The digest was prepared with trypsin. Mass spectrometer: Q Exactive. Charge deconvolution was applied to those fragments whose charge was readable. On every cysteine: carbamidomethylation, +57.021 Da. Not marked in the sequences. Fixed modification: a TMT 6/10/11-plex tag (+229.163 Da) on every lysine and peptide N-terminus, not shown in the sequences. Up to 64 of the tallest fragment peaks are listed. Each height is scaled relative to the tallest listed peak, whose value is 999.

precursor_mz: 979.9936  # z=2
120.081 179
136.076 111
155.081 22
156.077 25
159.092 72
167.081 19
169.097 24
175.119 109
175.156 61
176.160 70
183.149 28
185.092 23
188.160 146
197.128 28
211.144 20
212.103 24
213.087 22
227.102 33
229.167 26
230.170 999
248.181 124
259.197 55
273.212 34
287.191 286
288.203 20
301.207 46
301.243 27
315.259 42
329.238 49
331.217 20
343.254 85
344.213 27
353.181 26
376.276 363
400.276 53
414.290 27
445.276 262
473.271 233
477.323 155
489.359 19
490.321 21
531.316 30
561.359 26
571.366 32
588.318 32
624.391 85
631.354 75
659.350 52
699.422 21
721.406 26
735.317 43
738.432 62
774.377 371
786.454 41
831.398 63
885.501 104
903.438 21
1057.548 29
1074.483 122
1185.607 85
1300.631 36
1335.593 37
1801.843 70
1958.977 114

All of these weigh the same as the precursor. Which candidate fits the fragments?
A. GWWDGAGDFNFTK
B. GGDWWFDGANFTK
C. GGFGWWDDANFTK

(A)
Matched fragment ions of the b and y series: 15 for A, 8 for B and 7 for C.

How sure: secure
Matched peaks:
mz,ion
120.081,imm F
159.092,imm W
230.170,intact tag
259.197,a1
287.191,b1
376.276,y1
445.276,a2
473.271,b2
477.323,y2
624.391,y3
631.354,a3
659.350,b3
721.406,y4-NH3
738.432,y4
774.377,b4
831.398,b5
885.501,y5
1057.548,y7
1074.483,b8
1185.607,y9
1300.631,y10
1335.593,b10
1958.977,precursor